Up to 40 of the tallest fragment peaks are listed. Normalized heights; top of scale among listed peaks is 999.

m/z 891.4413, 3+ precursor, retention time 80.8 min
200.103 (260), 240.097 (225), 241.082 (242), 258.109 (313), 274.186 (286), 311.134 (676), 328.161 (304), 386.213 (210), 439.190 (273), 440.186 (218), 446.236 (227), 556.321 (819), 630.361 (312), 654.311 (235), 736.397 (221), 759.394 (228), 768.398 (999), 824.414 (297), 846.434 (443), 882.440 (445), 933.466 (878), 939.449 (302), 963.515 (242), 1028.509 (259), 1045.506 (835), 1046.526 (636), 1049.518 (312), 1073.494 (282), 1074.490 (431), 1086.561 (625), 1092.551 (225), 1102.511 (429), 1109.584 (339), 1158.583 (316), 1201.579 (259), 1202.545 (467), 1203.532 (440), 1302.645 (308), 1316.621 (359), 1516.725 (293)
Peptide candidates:
1) AGC(+57.02)K(+43.01)VVGILEWNGSIYNPDGINPR (confidence 0.35)
Fragment assignments: y3 +NPR at 386.21; y5 +GI at 556.32; y7 +PD at 768.40; y8 +N at 882.44; y9 +Y at 1045.51; y10 +I at 1158.58; y12 +GS at 1302.65; y6-NH3 at 654.31

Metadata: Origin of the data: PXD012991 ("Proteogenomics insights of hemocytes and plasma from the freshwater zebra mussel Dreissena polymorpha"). Sample: Dreissena polymorpha. The proteins had been digested by trypsin. MS used: Q Exactive.